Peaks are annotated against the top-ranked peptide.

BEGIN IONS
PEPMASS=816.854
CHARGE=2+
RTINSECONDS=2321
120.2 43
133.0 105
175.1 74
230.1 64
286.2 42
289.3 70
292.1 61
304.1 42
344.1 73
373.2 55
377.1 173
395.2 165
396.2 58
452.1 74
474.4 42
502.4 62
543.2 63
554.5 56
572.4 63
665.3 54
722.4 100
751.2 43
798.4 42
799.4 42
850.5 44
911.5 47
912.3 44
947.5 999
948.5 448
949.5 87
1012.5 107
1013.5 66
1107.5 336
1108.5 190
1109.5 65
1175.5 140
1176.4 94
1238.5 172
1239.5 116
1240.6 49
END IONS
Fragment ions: y1 = 175.1, y3 = 373.2, y4 = 502.4, y5 = 665.3, y6 = 722.4, y7 = 850.5, y8 = 947.5, y8++ = 474.4, y9 = 1107.5, y9++ = 554.5, y10 = 1238.5, b3 = 395.2, b7 = 911.5, b3-H2O = 377.1, b3 isotope = 396.2, y8 isotope = 948.5, y9 isotope = 1108.5, y10 isotope = 1239.5
Best hit: FSC[Carbamidomethyl]MC[Carbamidomethyl]PQGYQ[Deamidated]VVR - 0.98
Mods: carbamidomethylation on C3, carbamidomethylation on C5 and deamidation on Q10
Molecular formula: C69H105N19O21S3
Bonds covered: 9 of 12
Protein's organism: Homo sapiens
Precursor neutral mass: 1631.693 Da
Stretches of unproven order: F1-C3

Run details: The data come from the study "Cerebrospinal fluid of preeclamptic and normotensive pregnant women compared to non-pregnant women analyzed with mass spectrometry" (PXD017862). The material is from Homo sapiens. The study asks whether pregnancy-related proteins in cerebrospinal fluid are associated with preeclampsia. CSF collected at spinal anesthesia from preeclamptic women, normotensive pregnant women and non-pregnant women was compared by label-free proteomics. Cleavage enzyme: trypsin. The instrument in this experiment was Orbitrap Fusion Lumos; ions were fragmented by HCD. Expect fragment mass errors of up to 0.5 m/z.